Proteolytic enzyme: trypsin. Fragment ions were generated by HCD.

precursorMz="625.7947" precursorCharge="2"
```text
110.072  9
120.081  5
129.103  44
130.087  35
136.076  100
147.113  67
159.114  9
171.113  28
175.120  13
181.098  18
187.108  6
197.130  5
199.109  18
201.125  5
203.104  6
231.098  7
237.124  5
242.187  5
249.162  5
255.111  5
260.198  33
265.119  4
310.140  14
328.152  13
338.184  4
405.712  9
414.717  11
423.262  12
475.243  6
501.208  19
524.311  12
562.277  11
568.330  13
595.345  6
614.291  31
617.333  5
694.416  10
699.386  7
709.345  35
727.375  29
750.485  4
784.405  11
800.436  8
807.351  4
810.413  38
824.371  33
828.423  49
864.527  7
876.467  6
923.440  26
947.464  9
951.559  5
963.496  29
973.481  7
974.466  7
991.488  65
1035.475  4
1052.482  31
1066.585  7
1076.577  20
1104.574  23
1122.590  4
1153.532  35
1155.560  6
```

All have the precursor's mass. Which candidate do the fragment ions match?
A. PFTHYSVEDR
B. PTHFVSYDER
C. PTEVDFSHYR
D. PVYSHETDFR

The answer is PTEVDFSHYR, option C.

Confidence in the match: 99%
Ion assignments:
110.072: H immonium
120.081: F immonium
136.076: Y immonium
171.113: a2+
175.120: y1+
181.098: b2-H2O+
199.109: b2+
310.140: b3-H2O+
328.152: b3+
338.184: y2+
475.243: y3+
562.277: y4+
709.345: y5+
807.351: y6-NH3+
824.371: y6+
923.440: y7+
1052.482: y8+
1153.532: y9+